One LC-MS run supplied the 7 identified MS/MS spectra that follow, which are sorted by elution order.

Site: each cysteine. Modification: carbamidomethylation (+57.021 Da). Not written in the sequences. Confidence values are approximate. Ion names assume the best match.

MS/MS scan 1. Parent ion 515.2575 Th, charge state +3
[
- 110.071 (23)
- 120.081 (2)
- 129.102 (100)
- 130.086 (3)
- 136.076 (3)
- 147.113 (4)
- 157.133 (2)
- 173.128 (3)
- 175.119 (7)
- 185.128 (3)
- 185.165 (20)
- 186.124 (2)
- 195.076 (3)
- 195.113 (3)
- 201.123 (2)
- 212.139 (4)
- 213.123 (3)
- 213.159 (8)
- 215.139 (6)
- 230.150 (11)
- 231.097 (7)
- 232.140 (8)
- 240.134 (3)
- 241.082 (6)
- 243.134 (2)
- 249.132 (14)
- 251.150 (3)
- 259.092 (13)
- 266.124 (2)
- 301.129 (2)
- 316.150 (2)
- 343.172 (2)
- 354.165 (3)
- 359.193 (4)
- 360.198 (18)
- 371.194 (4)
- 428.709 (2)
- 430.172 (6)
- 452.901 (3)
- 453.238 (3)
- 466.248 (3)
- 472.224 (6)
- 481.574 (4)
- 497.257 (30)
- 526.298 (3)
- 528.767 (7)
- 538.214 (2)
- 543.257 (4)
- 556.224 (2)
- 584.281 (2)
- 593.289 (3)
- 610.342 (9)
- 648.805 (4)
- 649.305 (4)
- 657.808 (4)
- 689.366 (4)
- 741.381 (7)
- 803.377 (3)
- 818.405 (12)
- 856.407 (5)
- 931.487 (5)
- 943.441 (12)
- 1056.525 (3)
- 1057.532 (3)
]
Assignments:
y4: 497.257
Imm-H: 110.071
y3: 360.198
y4^2: 249.132
internal-EE: 259.092
y8: 943.441
b2: 230.150
y5: 610.342
y2: 232.140
internal-EE-28: 231.097
y6: 741.381
y9^2: 528.767
y1: 175.119
y8^2: 472.224
internal-EE-18: 241.082
internal-EL-28: 215.139
y7: 856.407
b2-18: 212.139
y11^2: 657.808
y11-18^2 isotope: 649.305
b3: 359.193
y12^3: 481.574
y6^2: 371.194
y11-18^2: 648.805
y9 isotope: 1057.532
y10^2: 593.289
y9: 1056.525
internal-IH: 251.150
internal-LS-28: 173.128
b2-17: 213.123
b7: 803.377
y7^2: 428.709
internal-HQ: 266.124
internal-LS: 201.123
y3-17: 343.172
internal-LSD: 316.150
internal-EL: 243.134
Leading candidate: TKEELSDMIHQGR [98%]
Molecular formula: C63H106N20O23S
Measured neutral mass: 1542.751 Da

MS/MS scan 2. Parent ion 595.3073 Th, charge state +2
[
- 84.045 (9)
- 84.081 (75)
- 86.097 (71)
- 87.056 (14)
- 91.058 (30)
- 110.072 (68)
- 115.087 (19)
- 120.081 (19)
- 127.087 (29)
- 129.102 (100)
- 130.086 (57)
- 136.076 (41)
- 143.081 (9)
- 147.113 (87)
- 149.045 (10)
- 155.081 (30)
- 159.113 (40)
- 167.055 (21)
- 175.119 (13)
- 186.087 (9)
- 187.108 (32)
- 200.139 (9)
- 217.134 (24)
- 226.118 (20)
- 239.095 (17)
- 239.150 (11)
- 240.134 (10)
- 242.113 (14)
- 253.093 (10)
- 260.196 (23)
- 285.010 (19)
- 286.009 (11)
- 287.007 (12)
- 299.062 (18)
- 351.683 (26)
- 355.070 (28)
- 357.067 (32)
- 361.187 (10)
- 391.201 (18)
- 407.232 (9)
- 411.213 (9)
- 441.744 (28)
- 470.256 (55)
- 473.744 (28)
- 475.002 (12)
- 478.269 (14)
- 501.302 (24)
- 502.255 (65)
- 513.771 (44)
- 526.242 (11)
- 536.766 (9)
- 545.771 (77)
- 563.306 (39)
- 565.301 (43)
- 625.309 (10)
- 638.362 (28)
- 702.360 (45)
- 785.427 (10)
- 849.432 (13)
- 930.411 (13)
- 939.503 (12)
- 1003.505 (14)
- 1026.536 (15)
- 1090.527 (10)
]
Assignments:
y1-18: 129.102
y1: 147.113
y10^2: 545.771
Imm-K-17: 84.081
Imm-L/I: 86.097
Imm-H: 110.072
y9^2: 502.255
y1-17: 130.086
y9-64^2: 470.256
y6: 702.360
y10-64^2: 513.771
y5: 565.301
a2: 159.113
precursor-64^2: 563.306
b2: 187.108
internal-GP: 155.081
internal-GP-28: 127.087
y8-64^2: 441.744
y6-64: 638.362
y8^2: 473.744
y6^2: 351.683
y5-64: 501.302
y2: 260.196
b3-18: 226.118
Imm-F: 120.081
y10-64: 1026.536
y9: 1003.505
internal-SGP: 242.113
y4: 478.269
y7: 849.432
b9: 930.411
y9-64: 939.503
y10: 1090.527
y7-64: 785.427
b6: 625.309
y3: 407.232
y10-18^2: 536.766
Leading candidate: VSGPFHSAM(ox)LK [99%]
Molecular formula: C53H84N14O15S
Protein match: Malonyl CoA-acyl carrier protein transacylase (fabD, A0AAQ2U903)
Measured neutral mass: 1188.600 Da

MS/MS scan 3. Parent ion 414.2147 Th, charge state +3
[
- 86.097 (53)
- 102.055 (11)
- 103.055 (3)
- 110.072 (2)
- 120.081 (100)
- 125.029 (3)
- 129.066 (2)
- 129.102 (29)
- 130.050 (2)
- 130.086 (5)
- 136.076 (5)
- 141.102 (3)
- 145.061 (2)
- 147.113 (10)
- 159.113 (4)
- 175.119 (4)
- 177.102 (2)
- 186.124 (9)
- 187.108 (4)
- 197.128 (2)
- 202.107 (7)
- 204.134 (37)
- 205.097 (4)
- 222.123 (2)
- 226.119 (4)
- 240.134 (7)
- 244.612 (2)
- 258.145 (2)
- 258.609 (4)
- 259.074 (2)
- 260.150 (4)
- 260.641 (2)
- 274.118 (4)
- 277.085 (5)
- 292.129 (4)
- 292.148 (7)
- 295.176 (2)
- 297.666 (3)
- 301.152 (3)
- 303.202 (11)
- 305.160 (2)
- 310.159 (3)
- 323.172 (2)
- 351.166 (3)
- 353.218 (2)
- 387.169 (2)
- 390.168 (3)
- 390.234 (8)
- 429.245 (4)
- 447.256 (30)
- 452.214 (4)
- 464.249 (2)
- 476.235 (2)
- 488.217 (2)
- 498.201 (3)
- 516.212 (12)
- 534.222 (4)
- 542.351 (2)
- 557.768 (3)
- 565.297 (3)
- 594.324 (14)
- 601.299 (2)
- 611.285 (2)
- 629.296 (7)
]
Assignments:
Imm-F: 120.081
Imm-L/I: 86.097
y2: 204.134
y5: 447.256
y1-18: 129.102
y6: 594.324
b4-18: 516.212
a1: 102.055
y3: 303.202
y1: 147.113
y2-18: 186.124
y4: 390.234
b2-18: 240.134
b5-18: 629.296
internal-M(ox)E: 277.085
y1-17: 130.086
y2-17: 187.108
internal-FG: 205.097
b4: 534.222
internal-FGS: 292.129
y5-18: 429.245
internal-FGS-18: 274.118
b4-18^2: 258.609
internal-GSVG: 301.152
y6^2: 297.666
internal-M(ox)EL: 390.168
b3-18: 387.169
internal-FG-28: 177.102
internal-GS: 145.061
b2: 258.145
internal-M(ox)E-18: 259.074
Leading candidate: EKM(ox)ELFGSVGK [99%]
Molecular formula: C54H89N13O18S
Protein match: Fructose-1,6-bisphosphate aldolase, class II (fba, C7G5D8)
Measured neutral mass: 1239.622 Da

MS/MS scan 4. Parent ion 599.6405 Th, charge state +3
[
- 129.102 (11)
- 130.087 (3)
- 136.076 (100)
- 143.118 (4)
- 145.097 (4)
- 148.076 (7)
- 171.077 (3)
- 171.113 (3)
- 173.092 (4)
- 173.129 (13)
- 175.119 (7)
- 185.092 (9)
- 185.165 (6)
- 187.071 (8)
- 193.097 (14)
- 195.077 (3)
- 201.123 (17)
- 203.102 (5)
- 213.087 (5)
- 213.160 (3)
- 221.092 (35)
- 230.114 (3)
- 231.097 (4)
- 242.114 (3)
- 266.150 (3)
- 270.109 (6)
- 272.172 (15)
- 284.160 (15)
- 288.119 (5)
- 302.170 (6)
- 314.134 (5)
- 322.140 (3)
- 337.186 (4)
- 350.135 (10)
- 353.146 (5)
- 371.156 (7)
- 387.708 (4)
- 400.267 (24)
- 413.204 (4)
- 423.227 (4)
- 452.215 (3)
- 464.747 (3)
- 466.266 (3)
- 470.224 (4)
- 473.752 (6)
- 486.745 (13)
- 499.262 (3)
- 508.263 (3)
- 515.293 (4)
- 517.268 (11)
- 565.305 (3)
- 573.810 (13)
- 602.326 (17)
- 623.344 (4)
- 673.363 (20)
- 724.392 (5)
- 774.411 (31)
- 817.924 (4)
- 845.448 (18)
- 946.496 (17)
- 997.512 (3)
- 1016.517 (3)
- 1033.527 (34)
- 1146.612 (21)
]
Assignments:
Imm-Y: 136.076
b2: 221.092
y10: 1033.527
y7: 774.411
y3: 400.267
y11: 1146.612
y6: 673.363
y8: 845.448
y5: 602.326
y9: 946.496
internal-TV: 201.123
y2: 272.172
internal-TTV-18: 284.160
a2: 193.097
y11^2: 573.810
internal-TV-28: 173.129
y10^2: 517.268
b3: 350.135
internal-TT-18: 185.092
internal-GE: 187.071
y1: 175.119
y9^2: 473.752
internal-VL-28: 185.165
internal-TTV: 302.170
internal-GET-18: 270.109
internal-GET: 288.119
internal-ET-18: 213.087
internal-TT: 203.102
y14^2: 724.392
internal-ET: 231.097
internal-TA-28: 145.097
y4: 515.293
y12^2: 623.344
internal-TA: 173.092
y7^2: 387.708
y8^2: 423.227
y6^2: 337.186
a3: 322.140
internal-VL: 213.160
y10-18^2: 508.263
y9-18^2: 464.747
Leading candidate: YGETTVLSTATASDKPR [99%]
Molecular formula: C76H125N21O29
Protein match: Polyribonucleotide nucleotidyltransferase (pnp, C7GDJ9)
Measured neutral mass: 1795.900 Da

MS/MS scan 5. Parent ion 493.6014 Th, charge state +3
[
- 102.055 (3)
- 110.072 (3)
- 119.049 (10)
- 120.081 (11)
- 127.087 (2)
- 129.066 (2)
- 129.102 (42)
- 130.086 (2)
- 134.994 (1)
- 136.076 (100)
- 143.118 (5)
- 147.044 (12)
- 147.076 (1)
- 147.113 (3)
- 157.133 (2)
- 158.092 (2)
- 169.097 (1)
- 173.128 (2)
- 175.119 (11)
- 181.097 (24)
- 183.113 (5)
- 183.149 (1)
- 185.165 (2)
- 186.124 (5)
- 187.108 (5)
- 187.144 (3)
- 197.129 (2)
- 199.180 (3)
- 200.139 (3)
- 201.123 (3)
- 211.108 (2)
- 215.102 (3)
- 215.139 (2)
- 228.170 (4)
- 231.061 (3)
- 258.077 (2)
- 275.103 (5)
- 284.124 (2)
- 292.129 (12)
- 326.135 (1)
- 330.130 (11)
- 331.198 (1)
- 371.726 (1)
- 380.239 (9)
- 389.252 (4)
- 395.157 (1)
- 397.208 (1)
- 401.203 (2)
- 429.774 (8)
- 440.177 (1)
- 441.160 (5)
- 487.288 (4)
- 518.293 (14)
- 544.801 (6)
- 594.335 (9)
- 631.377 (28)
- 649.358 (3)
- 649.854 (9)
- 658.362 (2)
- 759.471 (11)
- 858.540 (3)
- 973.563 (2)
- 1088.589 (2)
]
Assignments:
Imm-Y: 136.076
y5: 631.377
y4: 518.293
b2: 292.129
y6: 759.471
y1: 175.119
internal-VDD: 330.130
y11-17^2: 649.854
y10^2: 594.335
y6^2: 380.239
y7^2: 429.774
y9^2: 544.801
internal-VD-28: 187.108
b2-17: 275.103
y3-18^2: 186.124
y3: 389.252
internal-VK: 228.170
y8^2: 487.288
y7: 858.540
y11-18^2: 649.358
internal-VD: 215.102
internal-DD: 231.061
Imm-E: 102.055
internal-TL-28: 187.144
y1-17: 158.092
y8: 973.563
internal-TL: 215.139
y11^2: 658.362
y9: 1088.589
internal-TL-18: 197.129
y6-17^2: 371.726
Leading candidate: YQVDDVKIETLR [99%]
Molecular formula: C65H107N17O22
Protein match: Metallo-beta-lactamase domain-containing protein (RIL182_01597, C7G836)
Measured neutral mass: 1477.782 Da

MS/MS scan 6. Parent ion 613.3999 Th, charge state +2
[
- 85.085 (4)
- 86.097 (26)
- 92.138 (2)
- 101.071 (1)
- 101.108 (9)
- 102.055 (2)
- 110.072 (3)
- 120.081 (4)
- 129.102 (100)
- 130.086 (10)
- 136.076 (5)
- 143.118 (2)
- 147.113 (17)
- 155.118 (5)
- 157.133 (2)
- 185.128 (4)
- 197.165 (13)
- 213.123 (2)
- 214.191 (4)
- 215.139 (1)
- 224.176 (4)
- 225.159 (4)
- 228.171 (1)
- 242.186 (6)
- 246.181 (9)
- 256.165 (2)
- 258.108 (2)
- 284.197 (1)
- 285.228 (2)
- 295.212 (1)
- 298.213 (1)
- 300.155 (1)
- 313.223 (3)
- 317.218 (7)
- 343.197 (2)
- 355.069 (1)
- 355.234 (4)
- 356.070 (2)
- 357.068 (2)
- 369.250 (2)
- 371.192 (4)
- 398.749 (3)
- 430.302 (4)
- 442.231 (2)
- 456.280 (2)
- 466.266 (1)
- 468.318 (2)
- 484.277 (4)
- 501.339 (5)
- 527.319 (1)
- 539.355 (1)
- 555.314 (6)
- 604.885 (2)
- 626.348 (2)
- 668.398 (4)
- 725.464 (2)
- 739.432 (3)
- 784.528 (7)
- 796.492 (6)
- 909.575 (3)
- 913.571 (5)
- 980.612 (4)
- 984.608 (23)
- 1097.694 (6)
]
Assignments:
y1-18: 129.102
Imm-L/I: 86.097
y10: 984.608
y1: 147.113
y1-17: 130.086
a1: 101.108
y2: 246.181
y3: 317.218
y8: 784.528
y11: 1097.694
b8: 796.492
b2: 242.186
y9: 913.571
y5: 501.339
internal-IAEG: 371.192
b10: 980.612
b2-18: 224.176
internal-GIIA: 355.234
a2: 214.191
internal-IA: 185.128
y4: 430.302
b2-17: 225.159
b9: 909.575
b3: 313.223
b8^2: 398.749
precursor-17^2: 604.885
internal-IA-28: 157.133
internal-ALA: 256.165
internal-AEG: 258.108
Imm-E: 102.055
internal-IALA: 369.250
a3: 285.228
internal-IIA: 298.213
internal-EGI: 300.155
internal-GII: 284.197
b3-18: 295.212
y2-18: 228.171
Leading candidate: KIAEGIIALAVK [99%]
Molecular formula: C57H104N14O15
Protein match: Large ribosomal subunit protein bL17 (rplQ, C7GCX2)
Measured neutral mass: 1224.785 Da

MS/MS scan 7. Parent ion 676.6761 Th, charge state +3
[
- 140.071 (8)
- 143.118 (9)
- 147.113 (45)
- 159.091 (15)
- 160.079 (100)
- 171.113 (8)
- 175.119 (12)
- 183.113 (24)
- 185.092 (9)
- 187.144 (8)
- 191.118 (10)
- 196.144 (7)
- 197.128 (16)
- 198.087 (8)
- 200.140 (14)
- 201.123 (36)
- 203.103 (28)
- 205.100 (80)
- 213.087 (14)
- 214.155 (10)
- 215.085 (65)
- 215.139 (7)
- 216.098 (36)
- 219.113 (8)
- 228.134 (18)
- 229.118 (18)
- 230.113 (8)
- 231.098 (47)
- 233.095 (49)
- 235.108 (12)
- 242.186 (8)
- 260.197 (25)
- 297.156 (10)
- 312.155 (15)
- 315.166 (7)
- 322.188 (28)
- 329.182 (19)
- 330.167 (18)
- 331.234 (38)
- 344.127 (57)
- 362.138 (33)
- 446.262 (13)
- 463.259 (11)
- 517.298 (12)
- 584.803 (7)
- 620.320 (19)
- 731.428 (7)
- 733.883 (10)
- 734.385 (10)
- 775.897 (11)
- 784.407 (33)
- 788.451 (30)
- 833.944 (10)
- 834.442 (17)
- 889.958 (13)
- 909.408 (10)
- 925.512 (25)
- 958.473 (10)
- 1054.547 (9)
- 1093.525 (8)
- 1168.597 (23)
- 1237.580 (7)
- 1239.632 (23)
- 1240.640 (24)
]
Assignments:
a2: 205.100
b2-18: 215.085
b3-18: 344.127
b2: 233.095
internal-TE: 231.098
y1: 147.113
y3: 331.234
internal-VT: 201.123
internal-TN: 216.098
y15^2: 784.407
b3: 362.138
y8: 788.451
internal-TE-28: 203.103
y9: 925.512
y2: 260.197
internal-VT-18: 183.113
y12 isotope: 1240.640
y12: 1239.632
y11: 1168.597
internal-TNL: 329.182
y12^2: 620.320
internal-NL: 228.134
internal-EV: 229.118
internal-TEV: 330.167
y16^2 isotope: 834.442
internal-TL-18: 197.128
internal-TEV-18: 312.155
internal-NL-28: 200.140
internal-TE-18: 213.087
y4: 446.262
y17-17^2: 889.958
y5: 517.298
y9^2: 463.259
y15-17^2: 775.897
y16^2: 833.944
y14^2 isotope: 734.385
internal-VTN-18: 297.156
y14^2: 733.883
y10: 1054.547
y2-18: 242.186
internal-TL-28: 187.144
internal-TN-18: 198.087
internal-TL: 215.139
y11^2: 584.803
internal-VTN: 315.166
y7: 731.428
Leading candidate: MTEVTNLANEHGTLADALK [99%]
Molecular formula: C85H142N24O31S
Measured neutral mass: 2027.006 Da

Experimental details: Sample species: Roseburia intestinalis L1-82. Sample conditions: strain: L1-82; genome: PRJNA30005; medium: YCFA with 0.5% acetylated galactoglucomannan; time: mid-exponential phase. Peptides were produced with trypsin as the protease. Setup: Q Exactive, HCD.